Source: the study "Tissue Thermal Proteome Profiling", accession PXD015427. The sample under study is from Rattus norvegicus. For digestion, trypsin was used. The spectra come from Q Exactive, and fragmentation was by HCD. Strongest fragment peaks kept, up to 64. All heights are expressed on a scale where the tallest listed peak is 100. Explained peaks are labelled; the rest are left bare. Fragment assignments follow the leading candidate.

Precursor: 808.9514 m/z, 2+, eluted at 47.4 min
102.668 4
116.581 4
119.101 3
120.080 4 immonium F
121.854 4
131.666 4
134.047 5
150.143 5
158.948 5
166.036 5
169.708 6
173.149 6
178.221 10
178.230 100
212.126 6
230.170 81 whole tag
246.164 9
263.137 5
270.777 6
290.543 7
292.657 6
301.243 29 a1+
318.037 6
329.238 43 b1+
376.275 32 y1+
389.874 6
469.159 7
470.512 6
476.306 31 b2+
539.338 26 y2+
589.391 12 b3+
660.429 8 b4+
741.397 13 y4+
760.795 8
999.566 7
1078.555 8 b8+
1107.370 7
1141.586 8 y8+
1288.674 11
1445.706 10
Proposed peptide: (tmt)-VFLATN(deam)SDYK(tmt)
Match probability: 98%
Modified residues: a TMT 6/10/11-plex tag on the N-terminus, deamidation on N6 and a TMT 6/10/11-plex tag on K10
Chemical formula: C69[13C]8H119N13[15N]2O22
Precursor error: +1.2 ppm
Bonds covered: 7 of 9
Source protein: Cytosolic purine 5'-nucleotidase (Nt5c2, D3ZMY7)
Location: 245-254
Precursor neutral mass: 1615.888 Da
Order taken from the database: T5-N6, S7-D8